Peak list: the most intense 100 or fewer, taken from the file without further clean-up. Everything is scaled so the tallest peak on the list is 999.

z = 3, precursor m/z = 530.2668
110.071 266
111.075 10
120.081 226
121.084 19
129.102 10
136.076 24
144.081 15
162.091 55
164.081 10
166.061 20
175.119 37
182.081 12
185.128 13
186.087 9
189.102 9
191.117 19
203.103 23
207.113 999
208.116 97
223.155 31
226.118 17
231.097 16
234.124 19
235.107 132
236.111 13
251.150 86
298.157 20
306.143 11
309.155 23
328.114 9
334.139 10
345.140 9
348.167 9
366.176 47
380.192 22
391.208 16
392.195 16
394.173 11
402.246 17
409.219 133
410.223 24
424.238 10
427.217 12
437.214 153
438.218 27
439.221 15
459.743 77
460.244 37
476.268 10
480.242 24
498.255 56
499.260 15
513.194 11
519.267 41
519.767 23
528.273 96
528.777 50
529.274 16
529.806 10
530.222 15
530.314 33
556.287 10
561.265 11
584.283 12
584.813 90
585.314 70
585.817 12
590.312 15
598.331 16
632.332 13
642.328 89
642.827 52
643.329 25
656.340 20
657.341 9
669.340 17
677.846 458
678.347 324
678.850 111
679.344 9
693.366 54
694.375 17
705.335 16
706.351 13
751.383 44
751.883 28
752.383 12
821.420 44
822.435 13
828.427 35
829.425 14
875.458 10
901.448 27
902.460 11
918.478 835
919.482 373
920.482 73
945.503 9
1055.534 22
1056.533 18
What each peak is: 175.119 = y1 +R, 402.246 = y3 +VQ, 693.366 = y5 +YQ, 821.420 = y6 +Q, 918.478 = y7 +P, 459.743 = y7(2+), 1055.534 = y8 +H, 528.273 = y8(2+), 584.813 = y9(2+) +L, 642.328 = y10(2+) +D, 677.846 = y11(2+) +A, 751.383 = y12(2+) +F, 235.107 = b2 +SF, 306.143 = b3 +A, 901.448 = y7-NH3, 207.113 = a2, 223.155 = int LH-CO, 226.118 = int PQ, 251.150 = int LH, 334.139 = int FAD, 366.176 = int DLH, 437.214 = int ADLH, 110.071 = imm H, 120.081 = imm F, 136.076 = imm Y, 111.075 = imm H isotope, 121.084 = imm F isotope, 208.116 = a2 isotope, 236.111 = b2 isotope, 438.218 = int ADLH isotope, 439.221 = int ADLH 2nd isotope, 460.244 = y7(2+) isotope, 528.777 = y8(2+) isotope, 529.274 = y8(2+) 2nd isotope, 585.314 = y9(2+) isotope, 585.817 = y9(2+) 2nd isotope, 642.827 = y10(2+) isotope, 643.329 = y10(2+) 2nd isotope, 678.347 = y11(2+) isotope, 678.850 = y11(2+) 2nd isotope, 694.375 = y5 isotope, 751.883 = y12(2+) isotope, 752.383 = y12(2+) 2nd isotope, 919.482 = y7 isotope, 920.482 = y7 2nd isotope, 1056.533 = y8 isotope
Peptide: SFADLHPQYQVQR - high, 99%
Modified residues: none
Calculated mass: 1587.7794 Da
Precursor mass error: -0.5 ppm
Matched intensity: 84%
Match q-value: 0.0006
Order not shown by the fragments: Y9-Q10, V11-Q12

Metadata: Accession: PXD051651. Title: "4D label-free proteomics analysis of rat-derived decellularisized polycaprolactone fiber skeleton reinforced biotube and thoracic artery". Sampled organism(s): Rattus norvegicus. Proteins were proteolysed with trypsin. Mass spectrometer Orbitrap Fusion, fragmentation HCD.